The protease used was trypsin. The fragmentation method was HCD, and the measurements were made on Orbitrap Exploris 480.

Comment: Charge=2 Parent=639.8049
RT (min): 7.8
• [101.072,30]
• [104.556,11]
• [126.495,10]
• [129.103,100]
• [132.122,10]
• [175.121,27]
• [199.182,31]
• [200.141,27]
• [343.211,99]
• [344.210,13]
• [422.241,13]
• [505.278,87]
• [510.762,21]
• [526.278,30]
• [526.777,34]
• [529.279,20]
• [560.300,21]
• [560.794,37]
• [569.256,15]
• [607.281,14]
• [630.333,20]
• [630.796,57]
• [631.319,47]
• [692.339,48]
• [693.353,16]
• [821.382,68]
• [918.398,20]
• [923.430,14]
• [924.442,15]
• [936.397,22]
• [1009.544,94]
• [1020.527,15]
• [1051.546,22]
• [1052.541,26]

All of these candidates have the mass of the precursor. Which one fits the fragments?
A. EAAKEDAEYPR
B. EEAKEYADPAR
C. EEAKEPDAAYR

Candidate B, EEAKEYADPAR. b and y ions that find a matching peak: 1 for A, 8 for B and 5 for C.

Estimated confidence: 99%
Peaks accounted for: y1 175.12, y3 343.21, y5 529.28, y6 692.34, y9 1020.53, y9++ 510.76, b7 821.38, b8 936.40, b5-H2O 569.26, b8-H2O 918.40, precursor-H2O++ 630.80